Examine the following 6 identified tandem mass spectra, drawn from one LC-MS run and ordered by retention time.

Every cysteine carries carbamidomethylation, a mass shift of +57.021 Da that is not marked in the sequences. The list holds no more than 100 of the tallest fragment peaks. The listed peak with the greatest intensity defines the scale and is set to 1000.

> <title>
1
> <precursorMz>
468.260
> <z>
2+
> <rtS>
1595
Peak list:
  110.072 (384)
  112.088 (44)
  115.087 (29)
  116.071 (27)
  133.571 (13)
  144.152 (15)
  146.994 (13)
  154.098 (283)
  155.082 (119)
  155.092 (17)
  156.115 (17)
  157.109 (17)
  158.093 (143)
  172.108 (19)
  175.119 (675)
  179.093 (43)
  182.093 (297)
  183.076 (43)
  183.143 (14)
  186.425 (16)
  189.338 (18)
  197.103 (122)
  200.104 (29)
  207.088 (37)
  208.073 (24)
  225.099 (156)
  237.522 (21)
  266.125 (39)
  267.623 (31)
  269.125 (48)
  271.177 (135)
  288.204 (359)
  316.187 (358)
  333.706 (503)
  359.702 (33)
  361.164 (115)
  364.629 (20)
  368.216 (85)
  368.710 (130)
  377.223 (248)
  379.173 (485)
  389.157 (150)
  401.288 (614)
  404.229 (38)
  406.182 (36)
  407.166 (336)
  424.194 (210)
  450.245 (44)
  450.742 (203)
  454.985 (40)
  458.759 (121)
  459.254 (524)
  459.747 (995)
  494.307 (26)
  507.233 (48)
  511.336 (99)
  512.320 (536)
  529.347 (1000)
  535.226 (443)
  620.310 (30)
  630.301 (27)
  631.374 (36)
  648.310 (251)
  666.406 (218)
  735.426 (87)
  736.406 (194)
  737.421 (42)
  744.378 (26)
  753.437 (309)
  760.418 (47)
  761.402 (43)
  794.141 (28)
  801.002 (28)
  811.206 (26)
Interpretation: [-17.0265]-QASHQLLR (confident)
PTMs: cyclisation to pyroglutamate on the N-terminus | Backbone bonds with an ion: 6 of 7 | Organism: Homo sapiens
What each peak is:
y1 175.12
y2 288.20
y3 401.29
y4 529.35
y5 666.41
y5++ 333.71
y6 753.44
y6++ 377.22
b2 183.08
b4 407.17
b5 535.23
b6 648.31
b7 761.40
y1-H2O 157.11
y1-NH3 158.09
y2-NH3 271.18
y4-H2O 511.34
y4-NH3 512.32
y6-H2O 735.43
y6-NH3 736.41
y6-H2O++ 368.22
y6-NH3++ 368.71
y7-NH3++ 404.23
b4-H2O 389.16
b6-H2O 630.30
a2 155.08
a4 379.17
a5 507.23
prec-H2O++ 459.25
prec-NH3++ 459.75
SH-CO internal 197.10
SH-H2O internal 207.09
SH internal 225.10
HQ internal 266.13
ASHQ internal 424.19
Imm-H 110.07
Imm-R-NH3 112.09

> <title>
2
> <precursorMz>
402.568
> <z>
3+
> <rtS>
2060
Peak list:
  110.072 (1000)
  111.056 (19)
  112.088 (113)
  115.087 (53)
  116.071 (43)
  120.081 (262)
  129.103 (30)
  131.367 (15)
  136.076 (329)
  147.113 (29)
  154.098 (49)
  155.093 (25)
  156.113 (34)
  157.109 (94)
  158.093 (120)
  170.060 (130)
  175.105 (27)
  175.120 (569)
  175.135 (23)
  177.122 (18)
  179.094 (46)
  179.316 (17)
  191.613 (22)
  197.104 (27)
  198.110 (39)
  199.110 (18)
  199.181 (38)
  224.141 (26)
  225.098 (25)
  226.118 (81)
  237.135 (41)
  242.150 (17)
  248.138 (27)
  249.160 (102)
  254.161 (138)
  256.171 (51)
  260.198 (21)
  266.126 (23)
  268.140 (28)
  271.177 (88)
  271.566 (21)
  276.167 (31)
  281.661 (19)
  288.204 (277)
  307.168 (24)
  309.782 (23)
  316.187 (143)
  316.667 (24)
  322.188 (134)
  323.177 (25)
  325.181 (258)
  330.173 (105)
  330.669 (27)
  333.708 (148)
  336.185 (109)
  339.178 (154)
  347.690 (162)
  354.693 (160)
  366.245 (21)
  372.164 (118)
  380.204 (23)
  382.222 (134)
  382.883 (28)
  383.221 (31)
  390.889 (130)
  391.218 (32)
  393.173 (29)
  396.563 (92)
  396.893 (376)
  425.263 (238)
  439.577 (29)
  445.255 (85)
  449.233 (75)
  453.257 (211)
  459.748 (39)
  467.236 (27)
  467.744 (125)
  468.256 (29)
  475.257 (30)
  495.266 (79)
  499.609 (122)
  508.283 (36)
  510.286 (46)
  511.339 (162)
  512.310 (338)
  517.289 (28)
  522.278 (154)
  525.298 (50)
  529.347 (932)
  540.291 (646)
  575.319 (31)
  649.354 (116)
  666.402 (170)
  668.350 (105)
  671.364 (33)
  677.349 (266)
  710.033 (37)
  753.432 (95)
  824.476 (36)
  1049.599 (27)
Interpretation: RPQASHQLLR (confident)
PTMs: none | Backbone bonds with an ion: 8 of 9 | Organism: Homo sapiens
What each peak is:
y1 175.12
y2 288.20
y4 529.35
y5 666.40
y5++ 333.71
y6 753.43
y7 824.48
y9 1049.60
y9++ 525.30
b2 254.16
b3 382.22
b3++ 191.61
b4 453.26
b5 540.29
b6 677.35
b6++ 339.18
b8++ 459.75
y1-H2O 157.11
y1-NH3 158.09
y2-NH3 271.18
y4-H2O 511.34
y8-NH3++ 468.26
b2-NH3 237.14
b5-H2O 522.28
b6-H2O++ 330.17
b6-NH3++ 330.67
a4 425.26
a6 649.35
prec-H2O+++ 396.56
prec-NH3+++ 396.89
SH-CO internal 197.10
SH internal 225.10
PQ internal 226.12
QL internal 242.15
HQ internal 266.13
Imm-H 110.07
Imm-R-NH3 112.09

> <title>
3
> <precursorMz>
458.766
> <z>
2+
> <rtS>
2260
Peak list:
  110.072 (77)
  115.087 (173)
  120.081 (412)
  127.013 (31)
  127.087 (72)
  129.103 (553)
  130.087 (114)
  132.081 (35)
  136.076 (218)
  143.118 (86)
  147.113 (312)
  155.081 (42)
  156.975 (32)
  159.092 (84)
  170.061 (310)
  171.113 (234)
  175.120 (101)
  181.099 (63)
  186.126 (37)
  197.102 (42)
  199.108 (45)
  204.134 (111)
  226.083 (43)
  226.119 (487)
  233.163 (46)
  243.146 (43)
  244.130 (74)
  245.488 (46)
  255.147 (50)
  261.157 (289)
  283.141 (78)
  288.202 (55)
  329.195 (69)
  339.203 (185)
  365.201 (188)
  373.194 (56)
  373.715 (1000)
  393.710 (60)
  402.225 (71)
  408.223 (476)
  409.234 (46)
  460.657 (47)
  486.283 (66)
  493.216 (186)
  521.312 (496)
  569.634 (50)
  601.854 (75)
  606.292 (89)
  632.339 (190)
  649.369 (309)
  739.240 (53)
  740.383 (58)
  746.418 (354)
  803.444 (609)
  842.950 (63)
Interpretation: LGPQLFNK (confident)
PTMs: none | Backbone bonds with an ion: 7 of 7 | Organism: Homo sapiens
What each peak is:
y1 147.11
y2 261.16
y3 408.22
y4 521.31
y5 649.37
y6 746.42
y6++ 373.72
y7 803.44
y7++ 402.23
b2 171.11
y1-H2O 129.10
y1-NH3 130.09
y2-H2O 243.15
y2-NH3 244.13
y5-NH3 632.34
y6-NH3++ 365.20
y7-NH3++ 393.71
a2 143.12
GP-CO internal 127.09
GP internal 155.08
PQ internal 226.12
GPQ internal 283.14
PQL internal 339.20
Imm-F 120.08

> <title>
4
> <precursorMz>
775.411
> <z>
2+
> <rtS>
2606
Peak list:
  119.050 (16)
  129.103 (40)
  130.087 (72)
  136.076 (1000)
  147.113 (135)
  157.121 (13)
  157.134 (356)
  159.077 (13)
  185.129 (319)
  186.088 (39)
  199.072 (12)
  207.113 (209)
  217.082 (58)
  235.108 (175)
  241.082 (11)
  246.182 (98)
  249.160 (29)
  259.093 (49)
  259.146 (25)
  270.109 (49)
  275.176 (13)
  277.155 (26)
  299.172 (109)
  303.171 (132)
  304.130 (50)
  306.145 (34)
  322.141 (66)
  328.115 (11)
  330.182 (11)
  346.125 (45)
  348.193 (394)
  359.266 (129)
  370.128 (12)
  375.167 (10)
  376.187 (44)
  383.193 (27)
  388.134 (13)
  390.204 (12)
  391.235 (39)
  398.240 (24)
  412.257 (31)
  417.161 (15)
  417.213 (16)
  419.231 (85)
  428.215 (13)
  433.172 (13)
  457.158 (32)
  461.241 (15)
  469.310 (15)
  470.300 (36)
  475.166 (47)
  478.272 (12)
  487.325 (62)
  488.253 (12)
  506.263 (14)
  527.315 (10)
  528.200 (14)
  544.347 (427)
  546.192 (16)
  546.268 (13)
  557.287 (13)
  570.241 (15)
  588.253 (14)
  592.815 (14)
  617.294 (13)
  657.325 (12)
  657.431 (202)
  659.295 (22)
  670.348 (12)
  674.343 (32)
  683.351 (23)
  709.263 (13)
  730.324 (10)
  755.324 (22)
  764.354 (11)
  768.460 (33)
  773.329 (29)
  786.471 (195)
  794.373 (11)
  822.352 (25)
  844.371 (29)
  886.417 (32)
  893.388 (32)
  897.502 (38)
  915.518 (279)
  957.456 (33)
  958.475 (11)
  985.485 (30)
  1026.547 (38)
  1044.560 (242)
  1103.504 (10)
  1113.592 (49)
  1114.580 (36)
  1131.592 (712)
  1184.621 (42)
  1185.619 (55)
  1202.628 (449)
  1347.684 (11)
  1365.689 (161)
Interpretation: ALYASEEEIGQLVK (confident)
PTMs: none | Backbone bonds with an ion: 12 of 13 | Organism: Homo sapiens
What each peak is:
y1 147.11
y2 246.18
y3 359.27
y4 487.33
y5 544.35
y6 657.43
y7 786.47
y8 915.52
y9 1044.56
y10 1131.59
y11 1202.63
y12 1365.69
y12++ 683.35
b2 185.13
b3 348.19
b4 419.23
b5 506.26
b7 764.35
b8 893.39
y1-H2O 129.10
y1-NH3 130.09
y4-NH3 470.30
y5-NH3 527.32
y7-H2O 768.46
y8-H2O 897.50
y9-H2O 1026.55
y10-H2O 1113.59
y11-H2O 1184.62
y11-H2O++ 592.82
y12-H2O 1347.68
y12-H2O++ 674.34
b3-H2O 330.18
b5-H2O 488.25
b6-H2O 617.29
a2 157.13
a4 391.24
AS internal 159.08
GQ internal 186.09
SE-H2O internal 199.07
YA-CO internal 207.11
SE internal 217.08
YA internal 235.11
EE-H2O internal 241.08
LY-CO internal 249.16
EE internal 259.09
LY internal 277.16
IGQ internal 299.17
YAS-H2O internal 304.13
YAS internal 322.14
SEE-H2O internal 328.12
SEE internal 346.13
EEE-H2O internal 370.13
EEE internal 388.13
GQLV internal 398.24
IGQL internal 412.26
ASEE internal 417.16
EIGQ internal 428.22
SEEE internal 475.17
Imm-Y 136.08
y11-H2O iso1 1185.62

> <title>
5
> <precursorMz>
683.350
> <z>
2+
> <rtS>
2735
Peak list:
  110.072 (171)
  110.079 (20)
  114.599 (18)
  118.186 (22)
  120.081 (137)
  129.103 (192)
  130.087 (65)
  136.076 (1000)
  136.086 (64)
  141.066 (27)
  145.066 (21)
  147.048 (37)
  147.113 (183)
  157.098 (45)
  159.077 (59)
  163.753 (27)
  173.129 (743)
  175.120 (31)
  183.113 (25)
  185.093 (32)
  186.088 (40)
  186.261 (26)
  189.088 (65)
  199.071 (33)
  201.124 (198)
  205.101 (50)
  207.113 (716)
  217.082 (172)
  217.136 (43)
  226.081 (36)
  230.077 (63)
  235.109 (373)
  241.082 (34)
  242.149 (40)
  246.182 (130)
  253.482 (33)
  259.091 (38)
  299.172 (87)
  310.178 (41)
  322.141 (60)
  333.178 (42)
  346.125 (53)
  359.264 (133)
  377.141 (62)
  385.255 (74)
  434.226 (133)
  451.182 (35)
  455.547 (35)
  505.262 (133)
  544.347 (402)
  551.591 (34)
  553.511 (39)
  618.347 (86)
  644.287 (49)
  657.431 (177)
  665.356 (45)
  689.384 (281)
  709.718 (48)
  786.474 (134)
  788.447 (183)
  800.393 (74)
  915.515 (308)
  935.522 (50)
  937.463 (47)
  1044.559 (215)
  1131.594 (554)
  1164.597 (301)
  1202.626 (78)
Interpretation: YASEEEIGQLVK (confident)
PTMs: none | Backbone bonds with an ion: 10 of 11 | Organism: Homo sapiens
What each peak is:
y1 147.11
y2 246.18
y3 359.26
y5 544.35
y6 657.43
y7 786.47
y8 915.52
y9 1044.56
y10 1131.59
y11 1202.63
b2 235.11
b3 322.14
b4 451.18
y1-H2O 129.10
y1-NH3 130.09
a2 207.11
AS-H2O internal 141.07
AS internal 159.08
GQ internal 186.09
SE-CO internal 189.09
SE-H2O internal 199.07
SE internal 217.08
EE-H2O internal 241.08
QL internal 242.15
EE internal 259.09
IGQ internal 299.17
SEE internal 346.13
Imm-Y 136.08

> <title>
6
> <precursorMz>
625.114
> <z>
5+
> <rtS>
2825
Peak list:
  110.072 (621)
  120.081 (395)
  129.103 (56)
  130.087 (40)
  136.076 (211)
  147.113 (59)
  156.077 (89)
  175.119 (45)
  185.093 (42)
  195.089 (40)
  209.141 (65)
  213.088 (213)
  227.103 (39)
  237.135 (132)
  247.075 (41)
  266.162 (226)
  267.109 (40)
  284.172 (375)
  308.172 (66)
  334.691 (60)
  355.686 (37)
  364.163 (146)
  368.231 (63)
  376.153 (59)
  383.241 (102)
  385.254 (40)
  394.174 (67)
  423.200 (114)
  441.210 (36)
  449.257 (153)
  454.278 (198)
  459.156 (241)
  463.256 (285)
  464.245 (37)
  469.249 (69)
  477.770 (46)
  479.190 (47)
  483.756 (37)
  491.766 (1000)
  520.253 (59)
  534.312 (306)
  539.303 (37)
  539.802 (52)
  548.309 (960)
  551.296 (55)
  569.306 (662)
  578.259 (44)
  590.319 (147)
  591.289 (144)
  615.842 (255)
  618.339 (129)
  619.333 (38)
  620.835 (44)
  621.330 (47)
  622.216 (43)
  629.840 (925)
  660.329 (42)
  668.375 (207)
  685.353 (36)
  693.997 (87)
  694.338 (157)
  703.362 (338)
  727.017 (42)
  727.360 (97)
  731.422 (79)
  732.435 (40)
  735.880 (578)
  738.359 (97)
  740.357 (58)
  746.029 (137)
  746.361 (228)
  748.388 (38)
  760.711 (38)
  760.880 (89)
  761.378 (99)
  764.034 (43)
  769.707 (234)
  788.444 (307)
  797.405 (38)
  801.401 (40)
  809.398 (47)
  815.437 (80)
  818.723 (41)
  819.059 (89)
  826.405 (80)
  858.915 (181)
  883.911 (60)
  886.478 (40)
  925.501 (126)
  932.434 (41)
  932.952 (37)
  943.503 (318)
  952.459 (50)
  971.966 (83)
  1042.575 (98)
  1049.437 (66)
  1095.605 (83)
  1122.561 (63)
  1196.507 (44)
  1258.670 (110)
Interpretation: RYIANLGHGLYPDMDPEHVGAFVDAVHK (confident)
PTMs: none | Backbone bonds with an ion: 22 of 27 | Organism: Homo sapiens
What each peak is:
y1 147.11
y2 284.17
y3 383.24
y4 454.28
y5 569.31
y6 668.38
y6++ 334.69
y7 815.44
y8 886.48
y9 943.50
y10 1042.58
y11++ 590.32
y13++ 703.36
y13+++ 469.25
y14++ 760.88
y15++ 826.41
y16++ 883.91
y17++ 932.43
b5 618.34
b6 731.42
b7 788.44
b8 925.50
b8++ 463.26
b9++ 491.77
b10 1095.61
b10++ 548.31
b11 1258.67
b11++ 629.84
b13++ 735.88
b14++ 801.40
b15++ 858.92
b17++ 971.97
b18+++ 694.00
b19+++ 727.02
b20+++ 746.03
b21+++ 769.71
b22+++ 818.72
y1-H2O 129.10
y1-NH3 130.09
y2-H2O 266.16
y5-H2O 551.30
b10-H2O++ 539.30
b11-H2O++ 620.84
b11-NH3++ 621.33
b13-NH3++ 727.36
PD-CO internal 185.09
GH internal 195.09
HV-CO internal 209.14
PD internal 213.09
PE internal 227.10
HV internal 237.14
DM internal 247.08
EH internal 267.11
LGH internal 308.17
PEH internal 364.16
YPD internal 376.15
EHVG internal 423.20
PDMD internal 459.16
DPEH internal 479.19
PEHVG internal 520.25
PEHVGA internal 591.29
Imm-H 110.07
Imm-F 120.08
Imm-Y 136.08
b20+++ iso1 746.36
y14++ iso1 761.38
b22+++ iso1 819.06

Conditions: Species of origin: Homo sapiens. Precursors were fragmented using HCD.